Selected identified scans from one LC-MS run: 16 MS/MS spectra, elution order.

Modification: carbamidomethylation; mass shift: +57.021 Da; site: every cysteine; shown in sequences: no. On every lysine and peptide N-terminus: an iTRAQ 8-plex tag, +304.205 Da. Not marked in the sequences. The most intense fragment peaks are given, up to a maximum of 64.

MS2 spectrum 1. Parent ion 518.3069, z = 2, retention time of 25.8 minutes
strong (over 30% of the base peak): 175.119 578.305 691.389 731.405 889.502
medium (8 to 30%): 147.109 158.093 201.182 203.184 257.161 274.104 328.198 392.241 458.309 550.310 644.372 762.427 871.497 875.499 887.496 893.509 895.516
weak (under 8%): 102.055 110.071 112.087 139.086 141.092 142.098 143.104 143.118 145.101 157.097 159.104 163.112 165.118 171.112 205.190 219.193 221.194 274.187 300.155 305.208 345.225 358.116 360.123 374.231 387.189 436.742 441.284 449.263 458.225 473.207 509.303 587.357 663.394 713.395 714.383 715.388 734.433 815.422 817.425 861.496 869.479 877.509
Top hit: SGELAVR
Conf.: high, 99%
Next best: none found
Peak assignments:
mz,ion
102.06,imm. E
112.09,imm. R-NH3
143.12,internal AV-CO
158.09,y1-NH3
171.11,internal AV
175.12,y1
257.16,y2-NH3
274.19,y2
300.16,internal GEL
328.20,y3-NH3
345.23,y3
392.24,b1
441.28,y4-NH3
449.26,b2
458.31,y4
509.30,prec-H2O++
550.31,a3
578.31,b3
587.36,y5
644.37,y6
663.39,a4
691.39,b4
734.43,a5
762.43,b5
861.50,b6

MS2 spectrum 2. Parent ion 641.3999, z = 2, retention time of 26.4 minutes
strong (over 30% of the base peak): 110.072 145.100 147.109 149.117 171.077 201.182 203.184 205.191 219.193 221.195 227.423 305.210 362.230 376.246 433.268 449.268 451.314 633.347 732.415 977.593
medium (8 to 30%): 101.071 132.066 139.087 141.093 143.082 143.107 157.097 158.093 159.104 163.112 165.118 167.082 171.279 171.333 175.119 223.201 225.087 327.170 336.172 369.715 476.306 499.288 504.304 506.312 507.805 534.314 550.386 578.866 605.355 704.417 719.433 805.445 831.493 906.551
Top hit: AGAEVVK
Conf.: fairly high, 95%
Next best: none found
Peak assignments:
mz,ion
305.21,tag ion
376.25,b1
433.27,b2
451.31,y1
476.31,a3
504.30,b3
550.39,y2
605.36,a4
633.35,b4
704.42,a5
732.42,b5
831.49,b6
906.55,y6

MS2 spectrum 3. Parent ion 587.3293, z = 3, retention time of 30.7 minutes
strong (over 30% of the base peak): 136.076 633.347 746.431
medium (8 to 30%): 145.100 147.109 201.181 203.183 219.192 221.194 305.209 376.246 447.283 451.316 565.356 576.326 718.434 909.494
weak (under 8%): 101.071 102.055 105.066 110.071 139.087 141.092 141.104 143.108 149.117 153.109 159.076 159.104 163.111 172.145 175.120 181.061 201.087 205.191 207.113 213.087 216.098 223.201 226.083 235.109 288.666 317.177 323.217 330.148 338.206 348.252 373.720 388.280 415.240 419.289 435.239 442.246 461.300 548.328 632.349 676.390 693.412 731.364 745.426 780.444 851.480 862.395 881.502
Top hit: AAEGLYASQNK
Conf.: high, 99%
Next best: none found
Peak assignments:
mz,ion
101.07,imm. Q
102.06,imm. E
136.08,imm. Y
159.08,internal AS
201.09,internal AE
216.10,internal SQ
305.21,tag ion
348.25,a1
376.25,b1
419.29,a2
447.28,b2
451.32,y1
548.33,a3
565.36,y2
576.33,b3
633.35,b4
676.39,y3-NH3
693.41,y3
718.43,a5
746.43,b5
780.44,y4
851.48,y5
909.49,b6

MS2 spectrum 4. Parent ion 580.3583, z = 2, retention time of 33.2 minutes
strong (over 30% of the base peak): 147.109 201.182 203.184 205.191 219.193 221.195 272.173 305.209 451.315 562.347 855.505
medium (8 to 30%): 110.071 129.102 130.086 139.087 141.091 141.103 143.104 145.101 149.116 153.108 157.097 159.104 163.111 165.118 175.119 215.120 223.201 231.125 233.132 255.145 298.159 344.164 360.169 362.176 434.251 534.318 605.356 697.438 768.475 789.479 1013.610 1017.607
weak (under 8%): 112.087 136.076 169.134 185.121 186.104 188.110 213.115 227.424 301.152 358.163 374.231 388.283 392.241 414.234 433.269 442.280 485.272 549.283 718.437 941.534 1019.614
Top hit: SAAALAVPR
Conf.: fairly high, 90%
Next best: none found
Peak assignments:
mz,ion
112.09,imm. R-NH3
175.12,y1
255.15,y2-NH3
272.17,y2
392.24,b1
442.28,y4
534.32,b3
605.36,b4
697.44,y7
718.44,b5
768.48,y8
789.48,b6

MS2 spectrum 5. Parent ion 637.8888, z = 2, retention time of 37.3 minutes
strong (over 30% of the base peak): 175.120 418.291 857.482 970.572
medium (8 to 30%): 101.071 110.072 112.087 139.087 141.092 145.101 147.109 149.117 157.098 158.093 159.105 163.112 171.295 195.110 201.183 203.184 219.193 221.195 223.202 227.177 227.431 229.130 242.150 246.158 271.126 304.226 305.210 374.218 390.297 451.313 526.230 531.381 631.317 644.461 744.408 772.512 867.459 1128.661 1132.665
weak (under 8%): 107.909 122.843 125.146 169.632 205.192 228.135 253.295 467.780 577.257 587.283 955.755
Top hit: LLLQEQAR
Conf.: high, 98%
Next best: none found
Peak assignments:
mz,ion
101.07,imm. Q
112.09,imm. R-NH3
158.09,y1-NH3
175.12,y1
229.13,y2-NH3
246.16,y2
305.21,tag ion
374.22,y3
390.30,a1
418.29,b1
531.38,b2
631.32,y5
644.46,b3
744.41,y6
772.51,b4
857.48,y7

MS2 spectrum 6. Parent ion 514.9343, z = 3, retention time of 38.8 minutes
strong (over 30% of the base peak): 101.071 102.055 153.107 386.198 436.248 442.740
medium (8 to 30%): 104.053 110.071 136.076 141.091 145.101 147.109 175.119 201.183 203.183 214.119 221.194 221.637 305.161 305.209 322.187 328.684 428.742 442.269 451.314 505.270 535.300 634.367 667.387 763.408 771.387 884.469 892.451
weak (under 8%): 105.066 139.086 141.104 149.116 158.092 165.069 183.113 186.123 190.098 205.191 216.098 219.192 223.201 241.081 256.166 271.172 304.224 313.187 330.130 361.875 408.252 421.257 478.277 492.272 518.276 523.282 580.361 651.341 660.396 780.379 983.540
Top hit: MSQEEVNVFR
Conf.: high, 99%
Next best: none found
Peak assignments:
mz,ion
101.07,imm. Q
102.06,imm. E
104.05,imm. M
158.09,y1-NH3
175.12,y1
305.16,y2-NH3
313.19,internal VNV
322.19,y2
408.25,a1
421.26,y3
436.25,b1
505.27,b2-H2O
518.28,y4-NH3
523.28,b2
535.30,y4
634.37,y5
651.34,b3
763.41,y6
780.38,b4
892.45,y7

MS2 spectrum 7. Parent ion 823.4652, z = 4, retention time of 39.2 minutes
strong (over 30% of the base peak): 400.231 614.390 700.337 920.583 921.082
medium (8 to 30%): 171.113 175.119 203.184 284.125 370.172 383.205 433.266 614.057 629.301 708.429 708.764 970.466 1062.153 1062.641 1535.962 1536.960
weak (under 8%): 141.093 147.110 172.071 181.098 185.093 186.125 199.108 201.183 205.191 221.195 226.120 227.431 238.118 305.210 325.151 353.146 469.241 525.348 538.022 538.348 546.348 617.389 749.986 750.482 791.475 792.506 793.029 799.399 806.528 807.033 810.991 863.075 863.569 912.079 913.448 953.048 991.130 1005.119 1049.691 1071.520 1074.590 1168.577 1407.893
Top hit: QLAKPRPVILDPADPTGNVAGGDPQR
Conf.: high, 99%
Next best: none found
Peak assignments:
mz,ion
171.11,internal VA
172.07,internal GN
175.12,y1
181.10,internal PT-H2O
199.11,internal PT
226.12,internal PQ
284.13,internal DPA
305.21,tag ion
370.17,internal PTGN
383.21,y3-NH3
400.23,y3
433.27,b1
469.24,internal PTGNV
525.35,b4++
538.02,b9+++
546.35,b2
614.06,b11+++
614.39,b11+++ M+1
617.39,b3
629.30,y6
700.34,y7
708.43,b14+++
708.76,b14+++ M+1
749.99,b8++
750.48,b8++ M+1
799.40,y8
806.53,b9++
807.03,b9++ M+1
863.08,b10++
912.08,b11-NH3++
913.45,y9
920.58,b11++
921.08,b11++ M+1
970.47,y10
1049.69,b4
1062.15,b14++
1071.52,y11
1168.58,y12

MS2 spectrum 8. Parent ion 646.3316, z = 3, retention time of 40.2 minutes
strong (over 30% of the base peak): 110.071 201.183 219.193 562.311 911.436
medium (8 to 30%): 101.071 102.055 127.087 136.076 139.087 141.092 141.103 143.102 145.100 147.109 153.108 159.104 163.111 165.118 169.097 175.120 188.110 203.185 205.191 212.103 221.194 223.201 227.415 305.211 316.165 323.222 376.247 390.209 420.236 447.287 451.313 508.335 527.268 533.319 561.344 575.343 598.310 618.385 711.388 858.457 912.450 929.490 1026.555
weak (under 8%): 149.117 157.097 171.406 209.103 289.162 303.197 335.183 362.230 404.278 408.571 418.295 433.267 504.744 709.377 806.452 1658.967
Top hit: AADFSDPAFLAHTNR
Conf.: high, 99%
Next best: none found
Peak assignments:
mz,ion
110.07,imm. H
175.12,y1
289.16,y2
305.21,tag ion
316.17,internal PAF
376.25,b1
390.21,y3
447.29,b2
527.27,y4
562.31,b3
598.31,y5
709.38,b4
711.39,y6
858.46,y7
911.44,b6
929.49,y8
1026.56,y9

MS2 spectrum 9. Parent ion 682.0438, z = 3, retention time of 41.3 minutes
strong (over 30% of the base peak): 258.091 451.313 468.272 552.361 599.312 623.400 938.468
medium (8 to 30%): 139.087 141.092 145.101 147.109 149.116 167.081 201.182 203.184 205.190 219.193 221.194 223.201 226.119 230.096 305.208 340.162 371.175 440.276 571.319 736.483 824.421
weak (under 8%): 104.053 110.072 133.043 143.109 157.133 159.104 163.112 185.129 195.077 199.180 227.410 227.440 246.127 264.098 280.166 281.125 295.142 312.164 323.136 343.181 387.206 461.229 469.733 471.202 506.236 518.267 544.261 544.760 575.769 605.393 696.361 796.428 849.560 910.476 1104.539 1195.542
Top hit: YMPQNPCIIATK
Conf.: high, 99%
Next best: none found
Peak assignments:
mz,ion
104.05,imm. M
133.04,imm. C(cam)
157.13,internal IA-CO
185.13,internal IA
226.12,internal PQ
230.10,internal PC-CO
258.09,internal PC
305.21,tag ion
387.21,internal CII
440.28,a1
451.31,y1
468.27,b1
552.36,y2
571.32,a2
599.31,b2
605.39,y3-H2O
623.40,y3
696.36,b3
736.48,y4
796.43,a4
824.42,b4
849.56,y5
938.47,b5
1195.54,b7

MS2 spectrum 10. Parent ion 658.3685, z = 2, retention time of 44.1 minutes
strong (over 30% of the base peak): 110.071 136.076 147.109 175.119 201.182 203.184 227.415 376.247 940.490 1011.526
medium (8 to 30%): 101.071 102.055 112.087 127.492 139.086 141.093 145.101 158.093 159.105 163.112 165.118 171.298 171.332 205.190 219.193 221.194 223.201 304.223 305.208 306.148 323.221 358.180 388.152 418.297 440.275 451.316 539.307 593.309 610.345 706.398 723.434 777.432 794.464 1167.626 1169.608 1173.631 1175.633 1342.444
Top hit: AYALAFAER
Conf.: high, 99%
Next best: none found
Peak assignments:
mz,ion
102.06,imm. E
112.09,imm. R-NH3
136.08,imm. Y
158.09,y1-NH3
175.12,y1
376.25,b1
539.31,b2
593.31,y5
610.35,b3
706.40,y6
723.43,b4
777.43,y7
794.46,b5
940.49,y8

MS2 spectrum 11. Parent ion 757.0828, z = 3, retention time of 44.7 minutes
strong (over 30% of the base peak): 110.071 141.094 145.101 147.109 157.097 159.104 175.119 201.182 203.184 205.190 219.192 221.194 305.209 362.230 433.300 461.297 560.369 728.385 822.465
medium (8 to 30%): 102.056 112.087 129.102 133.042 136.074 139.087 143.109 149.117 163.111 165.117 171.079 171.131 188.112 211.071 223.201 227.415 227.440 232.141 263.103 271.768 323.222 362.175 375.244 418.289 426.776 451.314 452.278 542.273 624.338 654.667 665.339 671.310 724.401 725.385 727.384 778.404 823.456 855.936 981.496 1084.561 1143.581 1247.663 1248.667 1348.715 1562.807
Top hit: GVVFDVTSGKEFYGR
Conf.: high, 99%
Next best: none found
Peak assignments:
mz,ion
102.06,imm. E
112.09,imm. R-NH3
136.07,imm. Y
175.12,y1
232.14,y2
362.23,b1
433.30,a2
461.30,b2
542.27,y4
560.37,b3
624.34,y8++
671.31,y5
724.40,y10++
822.47,b5
1247.66,y8
1248.67,y8 M+1
1348.72,y9
1562.81,y11

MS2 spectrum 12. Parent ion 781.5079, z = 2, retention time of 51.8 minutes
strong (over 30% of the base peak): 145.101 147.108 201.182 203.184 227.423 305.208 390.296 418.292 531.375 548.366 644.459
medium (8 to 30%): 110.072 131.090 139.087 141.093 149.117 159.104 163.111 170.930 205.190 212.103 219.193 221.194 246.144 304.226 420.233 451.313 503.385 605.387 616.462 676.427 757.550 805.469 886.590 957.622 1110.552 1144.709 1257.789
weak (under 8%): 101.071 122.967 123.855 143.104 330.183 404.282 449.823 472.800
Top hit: ILLLEAGPK
Conf.: high, 99%
Next best: none found
Peak assignments:
mz,ion
305.21,tag ion
390.30,a1
418.29,b1
451.31,y1
503.39,a2
531.38,b2
548.37,y2
605.39,y3
616.46,a3
644.46,b3
676.43,y4
757.55,b4
805.47,y5
886.59,b5
957.62,b6
1144.71,y8

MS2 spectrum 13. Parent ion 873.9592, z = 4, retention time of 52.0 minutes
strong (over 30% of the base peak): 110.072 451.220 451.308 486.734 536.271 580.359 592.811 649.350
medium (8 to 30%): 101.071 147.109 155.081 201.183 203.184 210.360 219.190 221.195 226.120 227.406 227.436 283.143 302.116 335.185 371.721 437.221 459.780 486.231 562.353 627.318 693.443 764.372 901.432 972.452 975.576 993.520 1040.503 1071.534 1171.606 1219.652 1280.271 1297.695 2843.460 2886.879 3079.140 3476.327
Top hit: TGDGEHAVLLLPGM(ox)LGSGETDFGPQIEK
Conf.: fairly high, 90%
Next best: none found
Peak assignments:
mz,ion
101.07,imm. Q
110.07,imm. H
155.08,internal PG
226.12,internal PQ
302.12,internal PGM(ox)
451.22,b6++
459.78,y5++
486.73,b7++
536.27,b8++
562.35,y2-H2O
580.36,y2
592.81,b9++
649.35,b10++
693.44,y3
764.37,b5
901.43,b6
972.45,b7
975.58,y6
1071.53,b8
1219.65,y8-H2O
1297.70,b10

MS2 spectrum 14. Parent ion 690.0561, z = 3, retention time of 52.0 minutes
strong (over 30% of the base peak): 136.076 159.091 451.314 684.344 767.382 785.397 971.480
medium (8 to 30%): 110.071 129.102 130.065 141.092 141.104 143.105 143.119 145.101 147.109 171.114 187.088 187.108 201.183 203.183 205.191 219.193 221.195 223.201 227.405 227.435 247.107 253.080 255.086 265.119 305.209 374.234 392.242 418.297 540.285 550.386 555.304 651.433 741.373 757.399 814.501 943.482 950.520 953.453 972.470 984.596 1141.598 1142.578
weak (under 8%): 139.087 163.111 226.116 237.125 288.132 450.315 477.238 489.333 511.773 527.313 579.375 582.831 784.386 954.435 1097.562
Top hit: SYETWIGIYTVK
Conf.: high, 99%
Next best: none found
Peak assignments:
mz,ion
136.08,imm. Y
143.12,internal IG-CO
159.09,imm. W
171.11,internal IG
237.13,internal YT-CO
247.11,internal YT-H2O
265.12,internal YT
288.13,internal TW
392.24,b1
451.31,y1
527.31,a2
550.39,y2
555.30,b2
651.43,y3
684.34,b3
757.40,a4
767.38,b4-H2O
785.40,b4
814.50,y4
943.48,a5
953.45,b5-H2O
971.48,b5
984.60,y6
1141.60,b7

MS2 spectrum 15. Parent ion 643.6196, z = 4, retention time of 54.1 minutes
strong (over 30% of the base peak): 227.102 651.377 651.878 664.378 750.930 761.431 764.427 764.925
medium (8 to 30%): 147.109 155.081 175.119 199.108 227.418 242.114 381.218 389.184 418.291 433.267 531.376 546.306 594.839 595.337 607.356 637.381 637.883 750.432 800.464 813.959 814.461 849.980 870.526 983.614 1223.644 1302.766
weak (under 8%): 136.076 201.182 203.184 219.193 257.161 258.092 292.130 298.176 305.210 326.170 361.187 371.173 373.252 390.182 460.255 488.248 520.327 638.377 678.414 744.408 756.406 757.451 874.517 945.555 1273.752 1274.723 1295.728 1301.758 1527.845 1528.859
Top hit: QLYRPEPLPEVALPGSFVVR
Conf.: high, 99%
Next best: none found
Peak assignments:
mz,ion
136.08,imm. Y
155.08,internal PG
175.12,y1
199.11,internal PE-CO
227.10,internal PE
242.11,internal PGS
257.16,y2-NH3
292.13,internal GSF
305.21,tag ion
326.17,internal PEV
373.25,y3
381.22,y7++
389.18,internal PGSF
433.27,b1
488.25,internal PGSFV
520.33,y4
546.31,b6++
594.84,b7++
595.34,b7++ M+1
607.36,y5
651.38,b8++
651.88,b8++ M+1
664.38,y6
744.41,y7-NH3
761.43,y7
764.43,b10++
764.93,b10++ M+1
813.96,b11++
814.46,b11++ M+1
874.52,y8
945.56,y9
1273.75,a8
1301.76,b8
1302.77,b8 M+1
1527.85,b10
1528.86,b10 M+1

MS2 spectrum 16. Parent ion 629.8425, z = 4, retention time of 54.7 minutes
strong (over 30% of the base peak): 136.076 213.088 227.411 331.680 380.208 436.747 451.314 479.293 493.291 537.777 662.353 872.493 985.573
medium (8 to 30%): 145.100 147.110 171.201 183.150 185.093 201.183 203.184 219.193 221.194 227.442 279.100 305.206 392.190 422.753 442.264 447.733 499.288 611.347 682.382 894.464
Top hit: HGYPLIIYDVFPDACK
Conf.: high, 99%
Next best: none found
Peak assignments:
mz,ion
136.08,imm. Y
185.09,internal PD-CO
213.09,internal PD
331.68,b3++
380.21,b4++
436.75,b5++
442.26,b1
447.73,y5++
451.31,y1
493.29,b6++
499.29,b2
611.35,y2
662.35,b3
682.38,y3
872.49,b5
894.46,y5
985.57,b6

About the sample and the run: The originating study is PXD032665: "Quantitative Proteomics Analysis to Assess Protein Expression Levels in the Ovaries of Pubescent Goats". Source organism: Capra hircus. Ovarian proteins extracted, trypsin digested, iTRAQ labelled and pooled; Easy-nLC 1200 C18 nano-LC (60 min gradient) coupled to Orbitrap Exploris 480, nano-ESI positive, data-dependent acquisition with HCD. Experimental condition: strain: Anhui white goat; material: ovary; itraq mix: prepubertal and pubertal ovaries. Enzyme: trypsin.